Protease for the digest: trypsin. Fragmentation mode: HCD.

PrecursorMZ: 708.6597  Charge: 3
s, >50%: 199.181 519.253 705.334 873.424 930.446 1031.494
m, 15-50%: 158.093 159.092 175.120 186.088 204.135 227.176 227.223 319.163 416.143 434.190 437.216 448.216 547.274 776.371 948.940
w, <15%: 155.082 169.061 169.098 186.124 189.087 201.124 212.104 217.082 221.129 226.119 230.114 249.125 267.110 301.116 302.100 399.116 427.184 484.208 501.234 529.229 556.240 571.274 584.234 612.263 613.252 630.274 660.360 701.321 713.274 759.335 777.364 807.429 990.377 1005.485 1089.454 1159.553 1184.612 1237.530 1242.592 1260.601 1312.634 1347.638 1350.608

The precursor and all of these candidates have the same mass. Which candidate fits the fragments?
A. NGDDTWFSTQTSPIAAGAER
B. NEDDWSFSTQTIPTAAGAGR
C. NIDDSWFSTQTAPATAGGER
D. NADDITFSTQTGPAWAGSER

Option D: NADDITFSTQTGPAWAGSER. b and y ions matched: 1 for A, 1 for B, 4 for C and 17 for D.

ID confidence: 99%
Matched peaks:
ion	m/z
internal GP	155.08
a2	158.09
Imm-W	159.09
b2-17	169.06
internal PA	169.10
y1	175.12
b2	186.09
internal ST	189.09
internal TQ-18	212.10
internal SE	217.08
internal TF-28	221.13
internal GPA	226.12
internal TQ	230.11
internal TF	249.13
b3	301.12
internal ADD	302.10
b4-17	399.12
b4	416.14
y8(2+)	437.22
y4	448.22
a5	501.23
y5	519.25
b5	529.23
y11-18(2+)	571.27
b6-18	612.26
b6-17	613.25
b6	630.27
y6	705.33
b7-18	759.34
y7	776.37
y8	873.42
y9	930.45
y10	1031.49
y11	1159.55
y12-18	1242.59
y12	1260.60
y13	1347.64